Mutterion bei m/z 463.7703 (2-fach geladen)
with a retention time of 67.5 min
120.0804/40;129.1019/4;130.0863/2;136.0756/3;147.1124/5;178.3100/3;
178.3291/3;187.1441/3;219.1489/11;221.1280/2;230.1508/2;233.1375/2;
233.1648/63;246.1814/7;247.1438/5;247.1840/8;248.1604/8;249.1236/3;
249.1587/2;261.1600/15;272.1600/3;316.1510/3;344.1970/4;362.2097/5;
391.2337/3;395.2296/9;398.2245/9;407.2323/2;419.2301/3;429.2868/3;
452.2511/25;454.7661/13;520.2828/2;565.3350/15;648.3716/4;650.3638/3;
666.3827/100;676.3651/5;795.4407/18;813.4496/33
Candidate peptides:
- LFTIGFTK (firm)
Molecular formula: C46H71N9O11 | Monoisotopic mass: 925.5273 Da | Share of listed intensity explained: 86% | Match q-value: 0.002 | Protein's organism: Rhodotorula toruloides | Measured neutral mass: 925.526 Da | Order not fixed by the main ion series: none
Ions assigned: 120.0804 immonium F, 129.1019 y1-H2O, 130.0863 y1-NH3, 147.1124 y1, 221.1280 internal FT-CO, 230.1508 y2-H2O, 233.1648 a2, 248.1604 y2, 249.1236 internal FT, 261.1600 b2, 272.1600 internal TIG, 344.1970 b3-H2O, 362.2097 b3, 395.2296 y3, 398.2245 y7-H2O++, 407.2323 y7++, 419.2301 internal FTIG, 452.2511 y4, 454.7661 precursor-H2O++, 565.3350 y5, 648.3716 y6-H2O, 666.3827 y6, 795.4407 y7-H2O, 813.4496 y7

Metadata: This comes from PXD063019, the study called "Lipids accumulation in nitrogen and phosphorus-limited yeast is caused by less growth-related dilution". Species in the dataset: Yarrowia lipolytica and Rhodotorula toruloides. Recorded for this sample: strain: IFO0880; material: cells; method: label-free data-dependent acquisition, Orbitrap Fusion Lumos. Proteins were proteolysed with trypsin. The spectra were recorded with HCD fragmentation.